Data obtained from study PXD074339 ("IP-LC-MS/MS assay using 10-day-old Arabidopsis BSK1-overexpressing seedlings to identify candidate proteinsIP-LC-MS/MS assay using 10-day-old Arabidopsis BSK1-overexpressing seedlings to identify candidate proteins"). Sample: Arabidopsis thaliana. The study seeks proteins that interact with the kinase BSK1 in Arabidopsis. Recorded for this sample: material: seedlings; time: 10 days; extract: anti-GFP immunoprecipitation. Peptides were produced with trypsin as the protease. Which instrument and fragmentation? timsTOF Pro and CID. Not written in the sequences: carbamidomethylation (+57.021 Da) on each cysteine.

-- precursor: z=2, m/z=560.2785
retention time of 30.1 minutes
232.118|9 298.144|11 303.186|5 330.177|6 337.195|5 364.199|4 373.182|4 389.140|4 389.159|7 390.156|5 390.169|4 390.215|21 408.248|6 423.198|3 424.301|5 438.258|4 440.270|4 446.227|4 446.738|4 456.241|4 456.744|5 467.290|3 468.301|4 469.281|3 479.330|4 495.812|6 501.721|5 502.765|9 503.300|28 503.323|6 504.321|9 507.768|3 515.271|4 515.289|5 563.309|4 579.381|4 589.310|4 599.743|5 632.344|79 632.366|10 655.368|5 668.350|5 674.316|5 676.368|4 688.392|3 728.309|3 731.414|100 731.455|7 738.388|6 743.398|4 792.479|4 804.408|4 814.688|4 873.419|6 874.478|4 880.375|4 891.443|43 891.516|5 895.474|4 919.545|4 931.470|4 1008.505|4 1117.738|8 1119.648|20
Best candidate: DLCVEISQR (secure, 99%)
PTMs: only the fixed ones
Chemical formula: C45H78N14O17S
Theoretical neutral mass: 1118.5390 Da
Error: +3.1 ppm
Share of listed intensity explained: 49%
Cleavages seen: 6 of 8
Measured neutral mass: 1118.542 Da
Ions assigned: 390.215 y(3) | 446.227 y(7) 2+ | 502.765 y(8) 2+ | 503.300 y(4) | 632.344 y(5) | 731.414 y(6) | 891.443 y(7)